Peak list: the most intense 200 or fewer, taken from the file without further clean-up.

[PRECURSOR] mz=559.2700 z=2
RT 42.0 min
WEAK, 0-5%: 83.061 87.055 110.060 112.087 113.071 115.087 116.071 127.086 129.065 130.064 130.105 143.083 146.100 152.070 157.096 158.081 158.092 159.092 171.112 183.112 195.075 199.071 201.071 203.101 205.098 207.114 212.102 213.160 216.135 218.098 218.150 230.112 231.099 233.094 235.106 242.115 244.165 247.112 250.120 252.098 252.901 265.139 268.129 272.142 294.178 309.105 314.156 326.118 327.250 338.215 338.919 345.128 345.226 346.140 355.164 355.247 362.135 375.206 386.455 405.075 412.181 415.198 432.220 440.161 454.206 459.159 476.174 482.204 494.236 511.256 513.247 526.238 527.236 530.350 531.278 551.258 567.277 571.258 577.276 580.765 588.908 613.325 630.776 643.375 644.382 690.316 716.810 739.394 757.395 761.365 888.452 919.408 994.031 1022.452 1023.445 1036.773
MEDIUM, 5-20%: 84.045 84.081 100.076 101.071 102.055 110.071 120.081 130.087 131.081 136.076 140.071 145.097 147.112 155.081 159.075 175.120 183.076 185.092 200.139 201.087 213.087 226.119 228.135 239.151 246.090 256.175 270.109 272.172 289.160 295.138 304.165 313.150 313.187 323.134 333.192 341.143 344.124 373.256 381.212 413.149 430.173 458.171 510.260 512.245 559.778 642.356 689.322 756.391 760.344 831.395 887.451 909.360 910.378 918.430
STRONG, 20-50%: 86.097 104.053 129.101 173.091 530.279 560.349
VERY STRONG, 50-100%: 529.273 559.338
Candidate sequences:
1. ETMNIPQER [confident, 99%]
Modifications: none; Bonds covered: 7 of 8; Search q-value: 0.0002; Species: Saccharomyces cerevisiae; Neutral mass: 1116.525 Da
Annotated peaks:
84.045,E-H2O immonium
86.097,L/I immonium
87.055,N immonium
101.071,Q immonium
102.055,a1
104.053,M immonium
112.087,R-NH3 immonium
158.092,y1-NH3
175.120,y1
203.101,a2
213.087,b2-H2O
231.099,b2
265.139,y4(2+)
304.165,y2
344.124,b3-H2O
345.128,b3-H2O isotope
355.164,PQE internal
362.135,b3
415.198,y3-NH3
432.220,y3
458.171,b4-H2O
459.159,b4-NH3
476.174,b4
511.256,y4-H2O
512.245,y4-NH3
513.247,y4-NH3 isotope
529.273,y4
530.279,y4 isotope
531.278,y4 2nd isotope
571.258,b5-H2O
642.356,y5
756.391,y6
757.395,y6 isotope
887.451,y7
888.452,y7 isotope

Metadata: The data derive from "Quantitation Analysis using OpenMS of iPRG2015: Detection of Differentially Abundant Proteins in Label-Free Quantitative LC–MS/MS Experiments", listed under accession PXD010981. The sample analysed here came from Saccharomyces cerevisiae. Benchmark study testing how statistical analysis affects the detection of differentially abundant proteins in label-free LC-MS/MS. Four samples with a constant yeast tryptic digest background were spiked with six proteins at different known amounts, and each sample was analysed in three acquisitions. This project holds the OpenMS analysis exported to mzTab. Experimental condition: strain: S288c (ATCC 204508); material: tryptic digest of whole cells with spiked-in protein digests; spike-in mixture: sample 1. The enzyme used for digestion was trypsin. How were the spectra acquired? On Q Exactive, using HCD.